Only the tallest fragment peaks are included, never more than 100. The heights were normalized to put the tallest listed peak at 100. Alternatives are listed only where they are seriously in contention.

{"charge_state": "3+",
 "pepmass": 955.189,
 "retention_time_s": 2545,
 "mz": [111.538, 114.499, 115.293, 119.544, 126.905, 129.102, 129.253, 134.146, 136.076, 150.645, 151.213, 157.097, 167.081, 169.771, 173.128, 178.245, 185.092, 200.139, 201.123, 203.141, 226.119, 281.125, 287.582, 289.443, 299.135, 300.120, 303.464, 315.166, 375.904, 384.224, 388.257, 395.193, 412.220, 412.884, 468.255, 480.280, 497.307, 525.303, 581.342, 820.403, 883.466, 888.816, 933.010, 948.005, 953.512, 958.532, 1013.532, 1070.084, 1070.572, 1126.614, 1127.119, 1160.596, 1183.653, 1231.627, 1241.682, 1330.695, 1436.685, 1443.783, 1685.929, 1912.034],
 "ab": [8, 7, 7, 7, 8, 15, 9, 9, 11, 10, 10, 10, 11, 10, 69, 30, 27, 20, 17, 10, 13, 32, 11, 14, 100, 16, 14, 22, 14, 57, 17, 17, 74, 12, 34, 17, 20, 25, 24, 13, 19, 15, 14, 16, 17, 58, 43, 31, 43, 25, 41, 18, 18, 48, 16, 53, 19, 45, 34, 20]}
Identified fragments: y3 +LQK at 388.257 | y8 at 958.532 | y10 +SD at 1160.596 | y11 +A at 1231.627 | y12 +V at 1330.695 | y13 +I at 1443.783 | y15 +GK[Carbamidomethyl] at 1685.929 | y18++ +DPQ at 1013.532 | y19++ +L at 1070.084 | y20++ +L at 1126.614 | b2 +SI at 201.123 | y1-H2O at 129.102 | a2 at 173.128 | internal PSN-H2O at 281.125 | internal PSN at 299.135 | internal SNI at 315.166 | internal IPSN at 412.220 | internal PQGK[Carbamidomethyl] at 468.255 | internal PSNIL at 525.303 | internal PQGK[Carbamidomethyl]I at 581.342 | y20++ 13C at 1127.119
Peptide matches:
* SIPSNILLDPQGK[Carbamidomethyl]IVASDLRGEDLQK (0.35)
* none of these (0.65)
Neutral mass: 2862.545 Da

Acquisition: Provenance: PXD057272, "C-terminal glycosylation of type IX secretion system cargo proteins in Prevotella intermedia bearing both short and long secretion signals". The specimen is from Prevotella intermedia ATCC 25611 = DSM 20706. Sample conditions: strain: ATCC 25611; medium: brain-heart infusion and tryptic soy broth with hemin, vitamin K and cysteine; time: 24 h growth. Digestion of the proteins employed trypsin. MS instrument: Orbitrap Fusion Lumos.